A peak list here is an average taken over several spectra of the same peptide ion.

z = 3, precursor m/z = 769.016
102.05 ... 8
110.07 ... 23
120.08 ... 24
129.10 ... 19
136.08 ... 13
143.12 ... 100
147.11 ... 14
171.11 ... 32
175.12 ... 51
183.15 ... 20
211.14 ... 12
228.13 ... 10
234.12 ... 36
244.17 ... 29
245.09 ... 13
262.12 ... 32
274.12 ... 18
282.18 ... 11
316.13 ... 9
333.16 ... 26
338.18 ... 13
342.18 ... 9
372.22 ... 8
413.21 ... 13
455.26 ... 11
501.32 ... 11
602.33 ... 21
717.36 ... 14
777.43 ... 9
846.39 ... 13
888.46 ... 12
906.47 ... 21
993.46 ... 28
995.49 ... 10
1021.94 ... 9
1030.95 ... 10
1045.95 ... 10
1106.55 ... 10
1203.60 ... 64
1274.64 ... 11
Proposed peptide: AVGSETSSLQASQDEFENLVR + a potassium ion in place of a proton (+37.956 Da) (site open), probability 0.90
Protein match: Murein DD-endopeptidase MepS/Murein LD-carboxypeptidase (mepS, P0AFV4)
Location: 42-62
Species: Escherichia coli
Peak labels:
102.05 ... 8 Imm-E
110.07 ... 23 none
120.08 ... 24 Imm-F
129.10 ... 19 none
136.08 ... 13 none
143.12 ... 100 a2
147.11 ... 14 none
171.11 ... 32 b2
175.12 ... 51 y1
183.15 ... 20 none
211.14 ... 12 none
228.13 ... 10 b3
234.12 ... 36 none
244.17 ... 29 none
245.09 ... 13 none
262.12 ... 32 none
274.12 ... 18 none
282.18 ... 11 none
316.13 ... 9 none
333.16 ... 26 none
338.18 ... 13 none
342.18 ... 9 none
372.22 ... 8 none
413.21 ... 13 none
455.26 ... 11 none
501.32 ... 11 y4
602.33 ... 21 none
717.36 ... 14 none
777.43 ... 9 y6
846.39 ... 13 none
888.46 ... 12 y7-H2O
906.47 ... 21 y7
993.46 ... 28 none
995.49 ... 10 none
1021.94 ... 9 none
1030.95 ... 10 y18-NH3^2
1045.95 ... 10 none
1106.55 ... 10 none
1203.60 ... 64 none
1274.64 ... 11 none

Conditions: The sample under study is from Escherichia coli. Ions fragmented via HCD.